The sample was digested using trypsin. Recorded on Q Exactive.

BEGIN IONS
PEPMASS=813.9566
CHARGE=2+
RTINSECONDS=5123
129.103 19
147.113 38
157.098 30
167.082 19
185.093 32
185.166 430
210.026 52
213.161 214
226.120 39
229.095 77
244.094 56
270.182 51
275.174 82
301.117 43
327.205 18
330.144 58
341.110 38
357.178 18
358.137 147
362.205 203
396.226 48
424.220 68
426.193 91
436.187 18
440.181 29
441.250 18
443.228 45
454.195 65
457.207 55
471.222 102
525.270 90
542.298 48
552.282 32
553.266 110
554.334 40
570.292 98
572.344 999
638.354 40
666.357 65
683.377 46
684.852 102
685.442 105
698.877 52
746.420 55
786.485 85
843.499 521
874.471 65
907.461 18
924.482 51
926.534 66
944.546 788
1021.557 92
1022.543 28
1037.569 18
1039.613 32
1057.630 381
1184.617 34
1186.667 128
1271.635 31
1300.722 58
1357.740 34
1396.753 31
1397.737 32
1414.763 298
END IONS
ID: IVGGNELTGTIPISGAK (prob. 99%)
Modifications: none
Chemical formula: C71H123N19O24
Share of listed intensity explained: 78%
Neutral mass: 1625.899 Da
Labelled peaks: 129.103 (y1-H2O), 147.113 (y1), 157.098 (internal VG), 185.166 (a2), 213.161 (b2), 229.095 (internal GGN), 244.094 (internal NE), 270.182 (b3), 275.174 (y3), 301.117 (internal GNE), 327.205 (b4), 357.178 (internal NEL), 358.137 (internal GGNE), 362.205 (y4), 424.220 (b5-NH3), 441.250 (b5), 542.298 (a6), 552.282 (b6-H2O), 553.266 (b6-NH3), 554.334 (y6-H2O), 570.292 (b6), 572.344 (y6), 683.377 (b7), 698.877 (y15-H2O^2), 843.499 (y9), 924.482 (b10-H2O), 926.534 (y10-H2O), 944.546 (y10), 1037.569 (b11-H2O), 1039.613 (y11-H2O), 1057.630 (y11), 1186.667 (y12), 1300.722 (y13), 1357.740 (y14), 1396.753 (y15-H2O), 1397.737 (y15-NH3), 1414.763 (y15)